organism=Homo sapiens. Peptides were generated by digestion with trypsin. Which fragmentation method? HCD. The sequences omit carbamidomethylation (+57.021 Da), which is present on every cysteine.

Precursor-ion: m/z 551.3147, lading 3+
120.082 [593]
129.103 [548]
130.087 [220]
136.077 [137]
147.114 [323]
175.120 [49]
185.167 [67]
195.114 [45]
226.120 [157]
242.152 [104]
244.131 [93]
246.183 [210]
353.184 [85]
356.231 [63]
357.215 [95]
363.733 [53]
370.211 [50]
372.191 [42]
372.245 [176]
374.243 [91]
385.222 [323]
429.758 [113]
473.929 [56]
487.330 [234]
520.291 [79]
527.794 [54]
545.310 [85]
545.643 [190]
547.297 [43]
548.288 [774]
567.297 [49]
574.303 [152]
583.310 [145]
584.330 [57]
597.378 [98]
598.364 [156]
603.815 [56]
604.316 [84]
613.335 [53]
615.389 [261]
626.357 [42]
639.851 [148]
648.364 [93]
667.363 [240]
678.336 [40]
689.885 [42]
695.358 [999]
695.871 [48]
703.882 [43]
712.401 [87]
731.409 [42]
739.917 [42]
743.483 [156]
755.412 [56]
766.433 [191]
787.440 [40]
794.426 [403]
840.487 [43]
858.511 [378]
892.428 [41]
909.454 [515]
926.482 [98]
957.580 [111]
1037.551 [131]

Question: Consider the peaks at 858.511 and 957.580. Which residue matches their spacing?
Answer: That is a gap of 99.069, so it matches valine (V) (residue mass 99.068).

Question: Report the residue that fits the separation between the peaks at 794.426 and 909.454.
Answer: The step is 115.028; aspartate (D) has residue mass 115.027 and matches it.

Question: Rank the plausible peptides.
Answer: RVEYFVDKQLQVK
Probability: 0.99

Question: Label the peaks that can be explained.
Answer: 147.114 is y1, 246.183 is y2, 374.243 is y3, 487.330 is y4, 615.389 is y5, 743.483 is y6, 372.245 is y6^2+, 858.511 is y7, 429.758 is y7^2+, 957.580 is y8, 385.222 is b3, 548.288 is b4, 695.358 is b5, 794.426 is b6, 909.454 is b7, 1037.551 is b8, 583.310 is b9^2+, 639.851 is b10^2+, 703.882 is b11^2+, 129.103 is y1-18, 130.087 is y1-17, 356.231 is y3-18, 357.215 is y3-17, 598.364 is y5-17, 363.733 is y6-17^2+, 678.336 is b5-17, 892.428 is b7-17, 574.303 is b9-18^2+, 520.291 is a4, 667.363 is a5, 766.433 is a6, 545.310 is precursor-18^3+, 545.643 is precursor-17^3+, 242.152 is internal QL, 244.131 is internal DK, 370.211 is internal QLQ, 372.191 is internal DKQ, 120.082 is imm(F), 136.077 is imm(Y)

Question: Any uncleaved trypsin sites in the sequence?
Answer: Missed after R1 and K8; count 2.

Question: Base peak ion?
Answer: m/z: 695.358 | Ion: b5 | Description: the first 5 residues (RVEYF), charge 1+